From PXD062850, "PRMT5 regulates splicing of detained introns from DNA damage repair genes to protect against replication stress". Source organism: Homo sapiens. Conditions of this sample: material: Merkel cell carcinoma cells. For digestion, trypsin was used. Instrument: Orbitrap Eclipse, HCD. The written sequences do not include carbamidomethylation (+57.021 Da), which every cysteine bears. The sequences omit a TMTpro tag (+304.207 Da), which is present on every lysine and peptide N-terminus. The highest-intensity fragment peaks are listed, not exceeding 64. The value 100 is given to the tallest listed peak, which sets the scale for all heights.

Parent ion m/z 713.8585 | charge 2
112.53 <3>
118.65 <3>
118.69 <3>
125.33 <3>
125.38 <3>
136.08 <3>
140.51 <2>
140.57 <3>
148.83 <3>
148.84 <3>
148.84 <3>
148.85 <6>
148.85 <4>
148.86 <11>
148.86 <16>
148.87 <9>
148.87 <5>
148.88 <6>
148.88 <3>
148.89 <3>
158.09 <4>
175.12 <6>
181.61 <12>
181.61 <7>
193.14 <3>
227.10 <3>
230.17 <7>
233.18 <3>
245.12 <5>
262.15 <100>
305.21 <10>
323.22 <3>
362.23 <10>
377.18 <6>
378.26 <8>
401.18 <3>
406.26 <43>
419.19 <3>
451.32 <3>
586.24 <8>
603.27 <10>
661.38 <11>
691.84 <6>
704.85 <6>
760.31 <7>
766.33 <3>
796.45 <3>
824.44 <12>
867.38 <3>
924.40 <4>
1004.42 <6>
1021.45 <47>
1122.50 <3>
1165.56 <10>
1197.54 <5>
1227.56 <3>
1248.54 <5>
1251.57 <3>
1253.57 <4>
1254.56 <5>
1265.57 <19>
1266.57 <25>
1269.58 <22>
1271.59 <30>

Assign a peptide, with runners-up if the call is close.
TPGTYPEDSR, probability 99%

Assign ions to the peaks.
175.12 y1, 262.15 y2, 377.18 y3, 603.27 y5, 766.33 y6, 867.38 y7, 924.40 y8, 1021.45 y9, 406.26 b1, 661.38 b4, 824.44 b5, 1165.56 b8, 158.09 y1-NH3, 245.12 y2-NH3, 586.24 y5-NH3, 1004.42 y9-NH3, 378.26 a1, 796.45 a5, 704.85 parent-H2O++, 227.10 int PE, 419.19 int PGTY, 136.08 imm. Y, 305.21 whole tag

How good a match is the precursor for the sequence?
The calculated m/z comes out at 713.8603, for an error of -2.5 ppm.

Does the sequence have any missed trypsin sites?
There are none.

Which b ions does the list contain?
b1, b4, b5 and b8.